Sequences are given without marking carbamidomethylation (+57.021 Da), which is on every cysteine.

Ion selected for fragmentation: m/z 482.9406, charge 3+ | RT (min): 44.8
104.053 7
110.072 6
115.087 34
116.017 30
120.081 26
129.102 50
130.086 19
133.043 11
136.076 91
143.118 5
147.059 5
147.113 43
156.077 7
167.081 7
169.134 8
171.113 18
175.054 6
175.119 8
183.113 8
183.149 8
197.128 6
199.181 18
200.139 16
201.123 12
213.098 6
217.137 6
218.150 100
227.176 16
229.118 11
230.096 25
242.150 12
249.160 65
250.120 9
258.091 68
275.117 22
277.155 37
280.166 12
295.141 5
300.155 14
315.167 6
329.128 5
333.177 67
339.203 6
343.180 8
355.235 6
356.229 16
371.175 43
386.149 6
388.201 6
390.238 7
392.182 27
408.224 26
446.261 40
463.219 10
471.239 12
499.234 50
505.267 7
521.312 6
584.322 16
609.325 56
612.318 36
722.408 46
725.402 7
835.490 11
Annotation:
y_1-18 129.102
y_1-17 130.086
imm C(cam) 133.043
imm Y 136.076
a_2 143.118
y_1 147.113
b_2 171.113
int LL-28 199.181
y_2-18 200.139
y_2-17 201.123
y_2 218.150
int LL 227.176
int ID 229.118
int PC-28 230.096
b_3 242.150
int LY-28 249.160
int PC 258.091
int LY 277.155
int IDA 300.155
y_3-18 315.167
int APC 329.128
y_3 333.177
b_4 339.203
int PCL 371.175
int GAPC 386.149
int LLY 390.238
int YID 392.182
y_4 446.261
int YIDA 463.219
a_5 471.239
b_5 499.234
int LYID 505.267
a_6 584.322
y_5 609.325
b_6 612.318
y_6 722.408
b_7 725.402
y_7 835.490
Interpretation: IGAPCLLLYIDAK, almost certain, 99%
Calculated monoisotopic mass: 1445.7952 Da; Bond coverage: 11 of 12; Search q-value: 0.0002

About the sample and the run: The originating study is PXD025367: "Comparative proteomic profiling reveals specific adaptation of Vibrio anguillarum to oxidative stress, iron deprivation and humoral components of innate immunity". Conditions of this sample: organism: Vibrio anguillarum. Peptides were generated by digestion with trypsin. Data were collected with HCD fragmentation on Q Exactive.